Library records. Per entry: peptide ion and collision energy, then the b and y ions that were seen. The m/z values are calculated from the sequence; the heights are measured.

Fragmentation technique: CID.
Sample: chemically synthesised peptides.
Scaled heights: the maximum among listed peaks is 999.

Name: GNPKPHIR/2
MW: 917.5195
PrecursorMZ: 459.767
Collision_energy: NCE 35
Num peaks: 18
172.072 43 b2
175.119 33 y1
199.113 46 b4++
261.661 3 y4++
269.124 24 b3
288.203 13 y2
316.169 14 b6++
374.235 999 y6++
397.219 15 b4
425.262 15 y3
431.256 216 y7++
494.272 7 b5
522.315 863 y4
631.331 13 b6
650.410 38 y5
744.415 28 b7
747.462 217 y6
861.505 1 y7

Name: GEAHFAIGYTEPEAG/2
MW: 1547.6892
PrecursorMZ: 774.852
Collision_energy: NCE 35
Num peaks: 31
258.108 12 b3
276.119 6 y3
373.172 642 y4
392.193 1 b8++
395.167 13 b4
502.214 49 y5
524.248 7 b10++
542.236 30 b5
588.770 6 b11++
603.262 126 y6
613.273 110 b6
637.296 38 b12++
646.301 12 y12++
681.820 35 y13++
701.817 131 b13++
726.357 382 b7
737.336 920 b14++
746.341 10 y14++
766.325 56 y7
783.378 37 b8
823.347 252 y8
936.431 87 y9
946.442 290 b9
1007.468 20 y10
1047.489 144 b10
1154.536 16 y11
1176.532 999 b11
1273.585 5 b12
1291.595 5 y12
1362.632 3 y13
1402.627 6 b13

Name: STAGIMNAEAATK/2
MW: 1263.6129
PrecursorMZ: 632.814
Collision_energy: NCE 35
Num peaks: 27
189.087 7 b2
248.160 54 y2
260.124 9 b3
317.146 60 b4
319.198 57 y3
390.235 92 y4
418.203 3 y8++
430.230 194 b5
474.745 14 y9++
503.255 10 y10++
519.277 87 y5
538.774 469 y11++
561.270 62 b6
589.298 19 y12++
590.314 99 y6
675.313 19 b7
704.357 268 y7
746.350 31 b8
835.398 999 y8
875.393 45 b9
946.430 38 b10
948.482 82 y9
1005.503 184 y10
1017.467 55 b11
1076.541 87 y11
1118.515 49 b12
1177.588 1 y12